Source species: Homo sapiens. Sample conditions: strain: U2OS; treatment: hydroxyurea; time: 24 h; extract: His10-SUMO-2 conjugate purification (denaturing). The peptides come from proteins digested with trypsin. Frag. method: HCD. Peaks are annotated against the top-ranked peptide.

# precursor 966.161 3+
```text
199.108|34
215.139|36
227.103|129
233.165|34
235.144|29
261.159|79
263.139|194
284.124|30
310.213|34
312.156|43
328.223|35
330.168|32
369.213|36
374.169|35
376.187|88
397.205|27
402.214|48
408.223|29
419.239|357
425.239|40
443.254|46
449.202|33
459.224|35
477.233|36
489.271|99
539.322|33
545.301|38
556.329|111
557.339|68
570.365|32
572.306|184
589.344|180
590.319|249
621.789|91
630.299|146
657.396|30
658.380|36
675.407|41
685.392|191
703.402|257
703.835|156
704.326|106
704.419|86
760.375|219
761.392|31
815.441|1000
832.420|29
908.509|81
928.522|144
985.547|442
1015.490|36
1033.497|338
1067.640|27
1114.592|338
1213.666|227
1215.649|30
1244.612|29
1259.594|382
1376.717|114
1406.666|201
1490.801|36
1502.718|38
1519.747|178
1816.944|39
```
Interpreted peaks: {"419.239": "y3 +PFR", "589.344": "y5 +GI", "815.441": "y7 +PE", "408.223": "y7(2+)", "928.522": "y8 +L", "985.547": "y9 +G", "1114.592": "y10 +E", "1213.666": "y11 +V", "1376.717": "y12 +Y", "832.420": "b7", "1033.497": "b9 +SN", "1259.594": "b11 +PE", "1406.666": "b12 +F", "1519.747": "b13 +L", "402.214": "y3-NH3", "1015.490": "b9-H2O", "1502.718": "b13-NH3", "199.108": "internal-PE-CO", "227.103": "internal-PE", "233.165": "internal-FL-CO", "235.144": "internal-YV-CO", "261.159": "internal-FL", "263.139": "internal-YV", "284.124": "internal-PEG", "374.169": "internal-PEF", "376.187": "internal-VFE", "397.205": "internal-EGLP", "449.202": "internal-YVEG"}
Putative peptide: VPYPVFESNPEFLYVEGLPEGIPFR at M+1
Reliability: 90%
Modified residues: none | Formula: C140H199N29O38 | Calculated monoisotopic mass: 2894.4531 Da | Explained intensity: 63% | Bonds covered: 12 of 24 | Source protein: General transcription factor II-I (GTF2I, P78347) | Residues: 595-619 | Observed mass: 2895.461 Da (M+1 peak)